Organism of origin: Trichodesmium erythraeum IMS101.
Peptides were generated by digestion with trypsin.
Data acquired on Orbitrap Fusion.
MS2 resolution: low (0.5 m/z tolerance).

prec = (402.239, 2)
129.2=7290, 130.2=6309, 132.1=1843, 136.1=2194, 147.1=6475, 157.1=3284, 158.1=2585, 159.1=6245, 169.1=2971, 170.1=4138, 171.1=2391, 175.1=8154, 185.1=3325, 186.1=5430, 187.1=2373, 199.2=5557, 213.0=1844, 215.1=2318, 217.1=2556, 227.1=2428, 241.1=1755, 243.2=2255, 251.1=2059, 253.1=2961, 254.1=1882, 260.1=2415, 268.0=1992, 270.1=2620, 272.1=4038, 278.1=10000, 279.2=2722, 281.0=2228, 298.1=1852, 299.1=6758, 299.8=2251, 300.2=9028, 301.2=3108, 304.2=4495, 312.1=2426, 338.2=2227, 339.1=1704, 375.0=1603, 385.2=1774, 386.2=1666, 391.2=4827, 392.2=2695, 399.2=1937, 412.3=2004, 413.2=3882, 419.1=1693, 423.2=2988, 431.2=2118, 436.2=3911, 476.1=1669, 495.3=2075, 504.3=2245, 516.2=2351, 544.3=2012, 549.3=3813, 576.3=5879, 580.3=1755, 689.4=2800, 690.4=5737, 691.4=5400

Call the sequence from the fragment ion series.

The precursor m/z of 402.239 at charge 2+ translates to a neutral mass of 802.463 Da.

From a start of water plus a proton (19.018), the y ions read from the C-terminal end:
y1 147.1: +128.1 = K/Q
y2 278.1: +131.0 = M
y3 391.2: +113.1 = L/I
y4 504.3: +113.1 = L/I
y ion 690.4: +186.1 = a gap that may be W, or A + D, or E + G, or S + V (this step gives no order)
From the last y ion to the whole peptide (MH+): 113.1 = L/I

b series, read from the N-terminus, starting from a proton (1.007):
b2 171.1: +170.1 = a gap that may be A + V, or G + L/I (this step gives no order)
b3 300.2: +129.1 = E
b4 413.2: +113.0 = L/I
Last b ion to MH+ minus water: 372.3 = possibly W + W

From b 171.1, y 690.4 and the neutral mass: 57.0 = G

It matches LGEILMK, which is 802.462 Da by calculation. The mass differences alone cannot distinguish L from I or K from Q.

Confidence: 0.99
What each peak is: 147.1 y1+ | 278.1 y2+ | 391.2 y3+ | 504.3 y4+ | 690.4 y6+ | 171.1 b2+ | 300.2 b3+ | 413.2 b4+ | 260.1 y2-H2O+ | 272.1 a3+